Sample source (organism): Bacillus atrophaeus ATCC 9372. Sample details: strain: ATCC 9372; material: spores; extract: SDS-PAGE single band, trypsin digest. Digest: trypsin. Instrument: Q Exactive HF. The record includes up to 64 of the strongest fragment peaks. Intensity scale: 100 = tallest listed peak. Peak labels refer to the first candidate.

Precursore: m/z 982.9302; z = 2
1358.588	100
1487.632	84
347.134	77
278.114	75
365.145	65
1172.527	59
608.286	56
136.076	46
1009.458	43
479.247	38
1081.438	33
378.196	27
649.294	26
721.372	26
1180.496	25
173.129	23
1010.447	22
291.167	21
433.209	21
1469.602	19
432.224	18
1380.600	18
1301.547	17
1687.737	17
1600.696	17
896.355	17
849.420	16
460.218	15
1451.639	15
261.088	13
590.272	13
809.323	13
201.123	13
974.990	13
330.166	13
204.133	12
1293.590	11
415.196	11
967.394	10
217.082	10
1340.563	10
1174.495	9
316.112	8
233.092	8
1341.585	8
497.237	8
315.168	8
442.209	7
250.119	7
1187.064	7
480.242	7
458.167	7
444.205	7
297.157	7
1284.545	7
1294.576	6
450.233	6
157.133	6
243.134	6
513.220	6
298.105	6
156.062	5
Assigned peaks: 1358.588 (y12); 1487.632 (y13); 347.134 (b3-H2O); 278.114 (b2); 365.145 (b3); 1172.527 (y10); 608.286 (y6); 136.076 (imm Y); 1009.458 (y9); 479.247 (y5); 378.196 (y4); 721.372 (y7); 173.129 (int. SI-CO); 291.167 (y3); 1469.602 (b12-NH3); 1301.547 (y11); 1687.737 (y15); 1600.696 (y14); 849.420 (y8); 460.218 (b4-H2O); 261.088 (b2-NH3); 590.272 (y6-H2O); 201.123 (int. SI); 330.166 (int. SIE); 204.133 (y2); 1340.563 (b11-NH3); 316.112 (int. EGE); 315.168 (int. NSI); 250.119 (a2); 444.205 (int. NSIE); 297.157 (int. NSI-H2O); 1284.545 (y11-NH3); 243.134 (int. IE); 298.105 (int. EGE-H2O)
Proposed sequence: YNSIEGEYC(cam)QIETSSGK [very high]
PTMs: carbamidomethylation on C9
Theoretical neutral mass: 1963.8469 Da
Precursor error: -0.6 ppm
Backbone bonds with an ion: 14 of 16
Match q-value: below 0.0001
Protein: Endoglucanase (BATR1942_02720, A0ABM5LUB2)
Position in protein: 95-111
Order taken from the database: Y1-N2, G16-K17